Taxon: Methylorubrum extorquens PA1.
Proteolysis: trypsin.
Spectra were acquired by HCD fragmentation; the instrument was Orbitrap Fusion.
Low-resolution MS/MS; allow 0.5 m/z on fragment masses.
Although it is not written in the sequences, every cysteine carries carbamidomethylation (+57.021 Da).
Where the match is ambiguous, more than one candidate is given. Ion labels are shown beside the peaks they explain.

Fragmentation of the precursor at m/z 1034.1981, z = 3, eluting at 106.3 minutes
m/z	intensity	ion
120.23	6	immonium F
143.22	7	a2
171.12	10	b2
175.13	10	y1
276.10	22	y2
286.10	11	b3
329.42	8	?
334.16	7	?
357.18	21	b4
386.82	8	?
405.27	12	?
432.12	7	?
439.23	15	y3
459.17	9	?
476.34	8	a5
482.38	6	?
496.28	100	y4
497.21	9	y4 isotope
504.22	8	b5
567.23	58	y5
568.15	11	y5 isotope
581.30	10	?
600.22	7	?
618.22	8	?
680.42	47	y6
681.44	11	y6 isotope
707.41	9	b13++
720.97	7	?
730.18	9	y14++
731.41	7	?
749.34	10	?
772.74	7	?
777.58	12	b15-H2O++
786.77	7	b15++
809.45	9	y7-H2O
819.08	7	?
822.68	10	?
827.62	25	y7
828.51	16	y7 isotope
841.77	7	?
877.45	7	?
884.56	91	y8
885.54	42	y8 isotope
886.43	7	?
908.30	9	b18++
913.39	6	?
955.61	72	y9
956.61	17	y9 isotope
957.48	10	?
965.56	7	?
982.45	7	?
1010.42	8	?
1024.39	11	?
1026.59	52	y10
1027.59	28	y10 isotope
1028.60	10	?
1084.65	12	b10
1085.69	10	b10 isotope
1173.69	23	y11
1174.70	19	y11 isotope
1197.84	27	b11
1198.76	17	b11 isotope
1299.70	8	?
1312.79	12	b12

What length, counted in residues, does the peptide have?
30 residues in total.

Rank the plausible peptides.
AVDAFPVREVIDTTGAGDLFAAGFLAGYTR (confidence 99%)